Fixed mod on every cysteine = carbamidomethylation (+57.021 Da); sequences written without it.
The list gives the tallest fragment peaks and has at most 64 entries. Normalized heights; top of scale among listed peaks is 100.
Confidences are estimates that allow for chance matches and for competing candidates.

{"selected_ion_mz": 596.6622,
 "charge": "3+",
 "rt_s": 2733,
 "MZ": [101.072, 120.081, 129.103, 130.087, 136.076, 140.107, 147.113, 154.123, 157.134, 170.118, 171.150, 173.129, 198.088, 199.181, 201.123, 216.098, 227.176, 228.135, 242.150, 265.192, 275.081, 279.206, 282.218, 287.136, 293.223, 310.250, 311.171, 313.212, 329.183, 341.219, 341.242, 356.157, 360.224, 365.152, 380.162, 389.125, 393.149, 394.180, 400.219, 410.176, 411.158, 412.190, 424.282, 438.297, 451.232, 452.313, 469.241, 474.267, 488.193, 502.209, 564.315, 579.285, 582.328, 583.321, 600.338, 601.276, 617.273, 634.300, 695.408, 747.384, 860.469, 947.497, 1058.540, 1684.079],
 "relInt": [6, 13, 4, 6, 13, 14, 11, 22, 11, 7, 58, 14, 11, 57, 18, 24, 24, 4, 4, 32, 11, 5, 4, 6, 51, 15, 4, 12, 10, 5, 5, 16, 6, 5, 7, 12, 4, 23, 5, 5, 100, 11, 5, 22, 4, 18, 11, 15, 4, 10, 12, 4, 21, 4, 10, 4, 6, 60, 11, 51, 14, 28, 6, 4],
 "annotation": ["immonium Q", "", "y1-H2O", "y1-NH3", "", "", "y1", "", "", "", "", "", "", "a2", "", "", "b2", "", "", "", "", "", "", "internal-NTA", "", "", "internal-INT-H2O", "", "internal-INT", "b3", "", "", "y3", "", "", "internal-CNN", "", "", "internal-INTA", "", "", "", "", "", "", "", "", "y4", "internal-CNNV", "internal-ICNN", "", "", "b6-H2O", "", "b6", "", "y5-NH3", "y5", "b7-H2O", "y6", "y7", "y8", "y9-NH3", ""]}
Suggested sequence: IINTASIQSLICNNVK - almost certain
Precursor error: +2.0 ppm | Share of listed intensity explained: 39% | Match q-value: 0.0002

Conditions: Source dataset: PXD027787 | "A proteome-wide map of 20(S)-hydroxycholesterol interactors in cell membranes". Sample source (organism): Mus musculus. The sample: strain: NIH3T3; material: cell lysate; extract: biotinylated 20(S)-hydroxycholesterol probe pulldown. Proteins were cut into peptides with trypsin. Fragmentation type: HCD.